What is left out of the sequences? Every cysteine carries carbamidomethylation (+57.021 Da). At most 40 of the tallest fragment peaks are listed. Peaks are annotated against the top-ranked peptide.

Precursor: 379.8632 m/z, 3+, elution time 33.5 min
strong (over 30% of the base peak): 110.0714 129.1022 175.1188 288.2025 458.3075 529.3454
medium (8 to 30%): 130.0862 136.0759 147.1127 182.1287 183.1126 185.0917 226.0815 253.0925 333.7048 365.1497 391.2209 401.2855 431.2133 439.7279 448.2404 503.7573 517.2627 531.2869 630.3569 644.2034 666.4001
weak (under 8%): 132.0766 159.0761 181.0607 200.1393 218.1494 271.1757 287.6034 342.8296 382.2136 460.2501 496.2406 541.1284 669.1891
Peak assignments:
* 110.0714 = imm(H)
* 175.1188 = y1
* 226.0815 = b2-NH3
* 253.0925 = int DH
* 271.1757 = y2-NH3
* 288.2025 = y2
* 333.7048 = y6^2
* 382.2136 = y7-H2O^2
* 391.2209 = y7^2
* 401.2855 = y3
* 439.7279 = y8-NH3^2
* 448.2404 = y8^2
* 458.3075 = y4
* 503.7573 = y9-NH3^2
* 529.3454 = y5
* 666.4001 = y6
Putative IDs: {"NQNDHAGIIR": "confident, 99%"}
Theoretical neutral mass: 1136.5687 Da
Mass error: -0.8 ppm
Intensity explained: 59%
Bonds covered: 8 of 9
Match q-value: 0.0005
Residues the ladder does not order: N1-Q2

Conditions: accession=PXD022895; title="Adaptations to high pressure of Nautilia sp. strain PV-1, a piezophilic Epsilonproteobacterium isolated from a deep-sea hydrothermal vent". Organism(s): Nautilia sp. PV-1. The sample: strain: PV-1; material: cells; genome: NZ_CP026530. Proteolysis: trypsin. Which instrument? Q Exactive HF.